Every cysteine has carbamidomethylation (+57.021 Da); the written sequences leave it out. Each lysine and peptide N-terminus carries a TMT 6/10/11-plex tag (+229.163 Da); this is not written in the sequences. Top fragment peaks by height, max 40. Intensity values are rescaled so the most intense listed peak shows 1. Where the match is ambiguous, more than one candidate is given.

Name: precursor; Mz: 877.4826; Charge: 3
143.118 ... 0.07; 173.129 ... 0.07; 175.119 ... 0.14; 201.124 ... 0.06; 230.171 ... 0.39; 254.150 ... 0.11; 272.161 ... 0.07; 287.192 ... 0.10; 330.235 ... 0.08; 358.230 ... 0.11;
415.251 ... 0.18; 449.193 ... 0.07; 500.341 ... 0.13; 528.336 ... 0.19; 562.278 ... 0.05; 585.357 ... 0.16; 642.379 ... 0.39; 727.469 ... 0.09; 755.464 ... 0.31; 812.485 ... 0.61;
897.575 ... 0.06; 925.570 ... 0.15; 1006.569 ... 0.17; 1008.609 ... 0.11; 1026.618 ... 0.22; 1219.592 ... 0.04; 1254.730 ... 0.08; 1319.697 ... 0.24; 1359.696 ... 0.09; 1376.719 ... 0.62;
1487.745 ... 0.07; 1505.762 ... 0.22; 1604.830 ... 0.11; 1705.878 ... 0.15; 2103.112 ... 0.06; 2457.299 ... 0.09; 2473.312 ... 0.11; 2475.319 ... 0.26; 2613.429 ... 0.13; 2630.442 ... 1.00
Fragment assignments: 175.119 y1 +R; 449.193 y3 +NC; 562.278 y4 +I; 1006.569 y6 +SK; 1319.697 y9 +PSE; 1376.719 y10 +G; 1505.762 y11 +E; 1604.830 y12 +V; 1705.878 y13 +T; 2103.112 y18; 287.192 b1 +G; 358.230 b2 +A; 415.251 b3 +G; 528.336 b4 +I; 585.357 b5 +G; 642.379 b6 +G; 755.464 b7 +L; 812.485 b8 +G; 925.570 b9 +I; 1026.618 b10 +T; 1254.730 b12 +VE; 1359.696 y10-NH3; 1487.745 y11-H2O; 1008.609 b10-H2O; 330.235 a2; 500.341 a4; 727.469 a7; 897.575 a9; 2630.442 prec; 173.129 int(TV-CO); 201.124 int(TV); 254.150 int(GIT-H2O); 272.161 int(GIT); 230.171 whole tag
Peptide candidates:
* GAGIGGLGITVEGPSESKINCR [almost certain]
Mods: only the fixed ones; Formula: C106[13C]8H194N30[15N]2O36S; Precursor mass error: -0.1 ppm; Matched intensity: 90%; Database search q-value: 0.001; Protein: Filamin-B (FLNB, O75369); Position in protein: 1355-1376; Organism: Homo sapiens; Precursor neutral mass: 2629.426 Da

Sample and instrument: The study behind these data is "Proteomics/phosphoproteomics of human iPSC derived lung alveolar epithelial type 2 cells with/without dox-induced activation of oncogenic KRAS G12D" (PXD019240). Sample: Homo sapiens. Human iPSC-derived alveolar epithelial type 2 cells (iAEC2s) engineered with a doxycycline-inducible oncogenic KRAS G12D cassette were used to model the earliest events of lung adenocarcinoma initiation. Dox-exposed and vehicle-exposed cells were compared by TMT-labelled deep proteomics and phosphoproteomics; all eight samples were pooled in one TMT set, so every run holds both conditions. Experimental condition: strain: iPSC line with NKX2-1 GFP and SFTPC tdTomato reporters; material: iPSC-derived alveolar epithelial type 2 cells; genotype: doxycycline-inducible KRAS G12D in AAVS1; extract: whole proteome; tmt mix: doxycycline vs vehicle. Digestion enzyme: trypsin. Instrument used: Q Exactive HF-X. Peaks come from MaxQuant's processed lists, in which most multiply charged fragments are given as 1+.